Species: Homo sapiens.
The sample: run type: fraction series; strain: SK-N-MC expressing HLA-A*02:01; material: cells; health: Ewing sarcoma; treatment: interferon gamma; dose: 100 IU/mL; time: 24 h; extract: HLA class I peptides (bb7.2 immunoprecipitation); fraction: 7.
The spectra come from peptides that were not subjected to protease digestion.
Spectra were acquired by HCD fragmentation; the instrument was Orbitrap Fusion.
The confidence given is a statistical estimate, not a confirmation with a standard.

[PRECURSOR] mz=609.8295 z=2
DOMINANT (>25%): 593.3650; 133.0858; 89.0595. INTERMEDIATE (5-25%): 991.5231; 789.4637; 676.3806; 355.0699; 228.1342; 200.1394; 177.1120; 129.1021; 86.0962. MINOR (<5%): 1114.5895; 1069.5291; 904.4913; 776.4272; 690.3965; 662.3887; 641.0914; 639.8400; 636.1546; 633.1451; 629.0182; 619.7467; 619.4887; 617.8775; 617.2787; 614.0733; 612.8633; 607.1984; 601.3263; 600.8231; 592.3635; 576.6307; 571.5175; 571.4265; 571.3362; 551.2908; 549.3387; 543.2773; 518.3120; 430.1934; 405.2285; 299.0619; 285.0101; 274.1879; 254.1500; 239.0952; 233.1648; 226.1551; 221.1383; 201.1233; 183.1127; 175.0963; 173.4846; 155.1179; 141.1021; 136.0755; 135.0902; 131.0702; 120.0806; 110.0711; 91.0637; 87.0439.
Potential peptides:
1) NLSDIGTIMRV: 0.99
Monoisotopic mass: 1217.6438 Da
Precursor mass error: +0.5 ppm
Protein match: Histone-lysine N-methyltransferase, H3 lysine-79 specific (DOT1L, Q8TEK3)
Residues: 283-293
Order taken from the database: N1-L2, G6-T7
Identified fragments:
86.0962: Imm-L/I
200.1394: a2+
228.1342: b2+
274.1879: y2+
405.2285: y3+
430.1934: b4+
518.3120: y4+
543.2773: b5+
551.2908: b10++
600.8231: p-H2O++
601.3263: p-H2O++ M+1
676.3806: y6+
789.4637: y7+
904.4913: y8+
991.5231: y9+